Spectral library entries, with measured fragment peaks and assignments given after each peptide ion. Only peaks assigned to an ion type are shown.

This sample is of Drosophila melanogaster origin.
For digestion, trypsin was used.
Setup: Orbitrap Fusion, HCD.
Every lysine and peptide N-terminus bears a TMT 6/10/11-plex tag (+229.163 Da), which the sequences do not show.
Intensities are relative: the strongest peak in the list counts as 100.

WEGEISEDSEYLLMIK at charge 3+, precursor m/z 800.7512
136.076 58 immonium Y
199.071 15 internal-SE-H2O
217.082 19 internal-SE
230.170 31 tag ion
314.098 14 internal-SED-H2O
332.109 25 internal-SED
376.276 100 y1
416.249 8 b1
489.360 95 y2
545.292 15 b2
602.314 7 b3
620.400 88 y3
703.361 7 a4
731.356 70 b4
733.485 54 y4
816.446 6 a5
844.441 77 b5
846.569 14 y5
913.462 11 b6-H2O
931.473 26 b6
1060.515 18 b7
1175.542 27 b8
1244.563 10 b9-H2O
1245.567 11 b9-H2O isotope
1262.573 8 b9
1363.621 7 a10
1373.607 6 b10-H2O
1391.616 38 b10
1392.619 42 b10 isotope
1554.680 7 b11
1555.682 10 b11 isotope
Posterior probability: 99%

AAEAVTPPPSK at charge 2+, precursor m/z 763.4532
195.113 3 internal-PP
230.170 38 tag ion
273.212 9 a1
301.207 17 b1
344.249 5 a2
372.244 16 b2
376.276 12 y1
463.308 3 y2
473.292 9 a3
501.287 45 b3
544.329 9 a4
560.361 30 y3
572.324 61 b4
643.398 11 a5
657.413 67 y4
671.393 47 b5
744.446 6 a6
754.431 11 b6-H2O
754.466 100 y5
772.440 43 b6
855.514 18 y6
954.582 3 y7
1025.620 3 y8
Posterior probability: 99%

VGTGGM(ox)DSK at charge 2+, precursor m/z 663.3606
230.171 25 tag ion
301.245 19 a1
329.240 10 b1
376.277 4 y1
386.262 4 b2
459.315 2 a3
463.310 20 y2
487.310 3 b3
544.332 2 b4
578.337 3 y3
601.353 2 b5
631.364 100 precursor-CH4SO^2+
654.358 1 precursor-H2O^2+
718.397 1 y5-CH4SO
775.419 3 y6-CH4SO
799.419 8 b7-CH4SO
863.418 1 b7
876.468 2 y7-CH4SO
933.489 8 y8-CH4SO
997.488 1 y8
Posterior probability: 99%